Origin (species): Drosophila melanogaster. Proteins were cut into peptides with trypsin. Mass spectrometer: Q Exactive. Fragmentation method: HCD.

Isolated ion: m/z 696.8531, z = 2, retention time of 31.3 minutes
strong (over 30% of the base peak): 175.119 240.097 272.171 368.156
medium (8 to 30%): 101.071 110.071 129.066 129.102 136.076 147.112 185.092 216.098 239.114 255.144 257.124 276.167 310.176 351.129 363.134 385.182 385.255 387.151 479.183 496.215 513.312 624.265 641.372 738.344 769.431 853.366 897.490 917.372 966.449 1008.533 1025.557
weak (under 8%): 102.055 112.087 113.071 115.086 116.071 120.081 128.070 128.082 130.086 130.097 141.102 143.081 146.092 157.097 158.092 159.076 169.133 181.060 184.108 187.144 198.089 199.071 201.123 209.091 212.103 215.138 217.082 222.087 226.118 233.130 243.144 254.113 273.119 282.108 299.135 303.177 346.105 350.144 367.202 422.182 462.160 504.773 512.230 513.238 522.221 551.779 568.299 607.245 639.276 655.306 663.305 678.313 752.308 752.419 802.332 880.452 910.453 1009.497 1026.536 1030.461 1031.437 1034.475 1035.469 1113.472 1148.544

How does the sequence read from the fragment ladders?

With m/z 696.8531 and charge 2+, the precursor has a neutral mass of 1391.692 Da.

Series: y; read from: C-terminus; start: water plus a proton (19.018):
y1 175.119: +156.101 = R
y2 272.171: +97.052 = P
y3 385.255: +113.084 = L/I
y4 513.312: +128.057 = Q
y5 641.372: +128.060 = Q
y6 769.431: +128.059 = Q
y7 897.490: +128.059 = Q
From the last y ion to the intact peptide (MH+): 495.21 = a gap that this step does not resolve

Reading the b ions from the N-terminus, with a proton (1.007) as the start:
b 240.097: +239.090 = a gap that this step does not resolve
b 368.156: +128.059 = Q
b 496.215: +128.059 = Q

Sequence with mass gaps: [239.090 Da]QQQQQQLPR. L stands for leucine or isoleucine, which have the same mass.

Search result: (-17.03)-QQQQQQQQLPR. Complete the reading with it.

239.090 Da is (-17.03)-QQ, whose residues add up to 239.091.
Its calculated mass is 1391.691 Da, and the precursor gives 1391.692.

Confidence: 99%
Labelled peaks: 175.119 -> y1, 272.171 -> y2, 385.255 -> y3, 513.312 -> y4, 641.372 -> y5, 769.431 -> y6, 897.490 -> y7, 240.097 -> b2, 368.156 -> b3, 496.215 -> b4, 158.092 -> y1-NH3, 255.144 -> y2-NH3, 222.087 -> b2-H2O, 350.144 -> b3-H2O, 351.129 -> b3-NH3, 479.183 -> b4-NH3, 607.245 -> b5-NH3, 212.103 -> a2, 257.124 -> int. QQ, 385.182 -> int. QQQ, 513.238 -> int. QQQQ, 101.071 -> Imm-Q, 112.087 -> Imm-R-NH3